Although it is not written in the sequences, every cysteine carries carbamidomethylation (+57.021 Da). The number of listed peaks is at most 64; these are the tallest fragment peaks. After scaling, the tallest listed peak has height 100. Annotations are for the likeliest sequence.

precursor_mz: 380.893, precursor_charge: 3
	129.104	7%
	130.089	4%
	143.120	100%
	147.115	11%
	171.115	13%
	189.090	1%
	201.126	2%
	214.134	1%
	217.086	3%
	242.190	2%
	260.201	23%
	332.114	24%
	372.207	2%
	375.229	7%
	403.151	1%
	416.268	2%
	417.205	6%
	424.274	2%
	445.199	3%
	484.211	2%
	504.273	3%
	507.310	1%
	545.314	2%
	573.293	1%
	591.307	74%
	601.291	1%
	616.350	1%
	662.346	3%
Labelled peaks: b2 = 214.13, y3 = 416.27, b4 = 424.27, b5-H2O = 507.31, y4 = 545.31, y5 = 616.35
Peptide: RGPITAEIQR
Estimated confidence: probable
Elemental formula: C48H85N17O15
Calculated monoisotopic mass: 1139.6411 Da
Bonds covered: 5 of 9
Protein match: D-alanine aminotransferase (dat, A0A1D2L7U6)
Species: Brochothrix thermosphacta
Measured neutral mass: 1139.657 Da
Order taken from the database: R1-G2, P3-I4, I8-R10

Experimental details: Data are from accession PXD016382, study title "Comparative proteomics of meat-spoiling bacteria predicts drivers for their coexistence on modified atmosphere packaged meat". The sample: material: bacterial cells; medium: meat simulation medium; time: exponential growth phase. Digestion enzyme: trypsin. MS instrument: Q Exactive HF-X | fragmentation: HCD.